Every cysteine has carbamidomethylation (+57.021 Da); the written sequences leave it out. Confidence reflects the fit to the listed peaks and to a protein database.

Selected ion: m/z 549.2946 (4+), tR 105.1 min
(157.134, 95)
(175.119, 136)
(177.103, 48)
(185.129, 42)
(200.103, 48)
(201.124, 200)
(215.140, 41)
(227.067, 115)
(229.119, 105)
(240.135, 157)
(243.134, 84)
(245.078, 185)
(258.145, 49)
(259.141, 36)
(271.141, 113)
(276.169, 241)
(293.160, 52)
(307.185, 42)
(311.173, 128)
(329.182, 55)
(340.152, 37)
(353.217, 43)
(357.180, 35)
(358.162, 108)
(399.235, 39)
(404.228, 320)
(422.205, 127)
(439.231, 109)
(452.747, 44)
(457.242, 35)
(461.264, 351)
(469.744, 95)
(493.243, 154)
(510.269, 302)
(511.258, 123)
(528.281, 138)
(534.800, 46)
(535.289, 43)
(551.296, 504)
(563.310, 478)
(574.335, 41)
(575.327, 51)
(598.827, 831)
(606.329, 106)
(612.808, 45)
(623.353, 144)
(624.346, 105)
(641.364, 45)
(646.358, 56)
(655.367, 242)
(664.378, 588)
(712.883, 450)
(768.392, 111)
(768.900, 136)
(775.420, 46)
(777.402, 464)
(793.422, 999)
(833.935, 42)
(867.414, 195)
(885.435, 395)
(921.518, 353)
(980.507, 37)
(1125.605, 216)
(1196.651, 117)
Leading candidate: EKAQALEDLAGFKELFQTR, 99%
Chemical formula: C98H156N26O31; Calculated mass: 2193.1430 Da; Source protein: Proliferation marker protein Ki-67 (MKI67, P46013); Protein positions: 1580-1598; Measured neutral mass: 2193.149 Da; Order not shown by the fragments: E1-K2
Matched peaks: 175.119 (y(1) +R), 276.169 (y(2) +T), 404.228 (y(3) +Q), 551.296 (y(4) +F), 664.378 (y(5) +L), 793.422 (y(6) +E), 921.518 (y(7) +K), 461.264 (y(7)^2+), 534.800 (y(8)^2+ +F), 1125.605 (y(9) +G), 563.310 (y(9)^2+), 1196.651 (y(10) +A), 598.827 (y(10)^2+), 655.367 (y(11)^2+ +L), 712.883 (y(12)^2+ +D), 777.402 (y(13)^2+ +E), 833.935 (y(14)^2+ +L), 258.145 (b(2) +EK), 329.182 (b(3) +A), 457.242 (b(4) +Q), 528.281 (b(5) +A), 641.364 (b(6) +L), 885.435 (b(8) +ED), 535.289 (b(10)^2+ +LA), 259.141 (y(2)-NH3), 775.420 (y(6)-H2O), 452.747 (y(7)-NH3^2+), 768.392 (y(13)-H2O^2+), 768.900 (y(13)-NH3^2+), 240.135 (b(2)-H2O), 311.173 (b(3)-H2O), 439.231 (b(4)-H2O), 510.269 (b(5)-H2O), 511.258 (b(5)-NH3), 623.353 (b(6)-H2O), 624.346 (b(6)-NH3), 867.414 (b(8)-H2O), 980.507 (b(9)-H2O), 157.134 (AL-CO internal), 185.129 (AL internal), 200.103 (AQ internal), 201.124 (DL-CO internal), 215.140 (LE-CO internal), 227.067 (ED-H2O internal), 229.119 (DL internal), 243.134 (LE internal), 245.078 (ED internal), 271.141 (AQA internal), 340.152 (LED-H2O internal), 357.180 (DLAG internal), 358.162 (LED internal), 399.235 (KAQA internal)

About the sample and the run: Source organism: Homo sapiens. Sample conditions: treatment: SP1 motif DNA; method: label-free; reduction/alkylation: TCEP and MMTS. The protein sample was treated with trypsin for digestion. How were the ions fragmented? By HCD.